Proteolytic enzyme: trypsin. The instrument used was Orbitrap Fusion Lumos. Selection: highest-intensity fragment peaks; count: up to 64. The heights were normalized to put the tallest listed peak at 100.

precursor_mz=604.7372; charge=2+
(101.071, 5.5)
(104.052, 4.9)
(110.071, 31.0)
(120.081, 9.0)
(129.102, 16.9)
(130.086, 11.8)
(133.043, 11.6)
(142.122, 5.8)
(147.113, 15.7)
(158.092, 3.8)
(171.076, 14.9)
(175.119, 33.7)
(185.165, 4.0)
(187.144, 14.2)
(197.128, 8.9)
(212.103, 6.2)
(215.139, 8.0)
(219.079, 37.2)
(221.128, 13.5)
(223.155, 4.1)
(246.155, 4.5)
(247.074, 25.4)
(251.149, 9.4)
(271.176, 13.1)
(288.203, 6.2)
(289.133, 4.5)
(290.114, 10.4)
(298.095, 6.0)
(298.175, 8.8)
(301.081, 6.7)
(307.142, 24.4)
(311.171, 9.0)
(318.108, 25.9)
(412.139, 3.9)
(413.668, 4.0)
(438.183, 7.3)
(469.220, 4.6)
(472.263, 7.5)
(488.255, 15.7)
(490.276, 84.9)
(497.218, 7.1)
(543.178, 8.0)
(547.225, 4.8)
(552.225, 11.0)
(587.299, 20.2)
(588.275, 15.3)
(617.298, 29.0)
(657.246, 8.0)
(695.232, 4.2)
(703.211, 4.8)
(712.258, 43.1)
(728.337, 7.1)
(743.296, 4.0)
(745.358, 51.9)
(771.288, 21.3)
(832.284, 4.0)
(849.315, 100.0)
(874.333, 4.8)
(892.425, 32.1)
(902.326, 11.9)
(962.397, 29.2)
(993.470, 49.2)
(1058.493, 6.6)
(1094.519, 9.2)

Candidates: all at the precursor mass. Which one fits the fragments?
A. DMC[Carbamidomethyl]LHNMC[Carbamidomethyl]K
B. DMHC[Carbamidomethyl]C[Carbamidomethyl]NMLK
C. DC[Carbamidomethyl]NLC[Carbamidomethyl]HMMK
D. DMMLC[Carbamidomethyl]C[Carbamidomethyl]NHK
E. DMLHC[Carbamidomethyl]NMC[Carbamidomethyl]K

Best fit: E
In terms of matched b and y ions, the counts are 10 for A, 4 for B, 2 for C, 4 for D and 13 for E.

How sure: 99%
Matched peaks:
mz,ion
147.113,y1
307.142,y2
438.183,y3
552.225,y4
712.258,y5
849.315,y6
962.397,y7
547.225,y8^2+
247.074,b2
497.218,b4
657.246,b5
771.288,b6
902.326,b7
129.102,y1-18
130.086,y1-17
289.133,y2-18
290.114,y2-17
695.232,y5-17
832.284,y6-17
219.079,a2
469.220,a4
743.296,a6
874.333,a7
223.155,internal LH-28
251.149,internal LH
298.095,internal HC[Carbamidomethyl]
412.139,internal HC[Carbamidomethyl]N
543.178,internal HC[Carbamidomethyl]NM
104.052,imm(M)
110.071,imm(H)
133.043,imm(C(cam))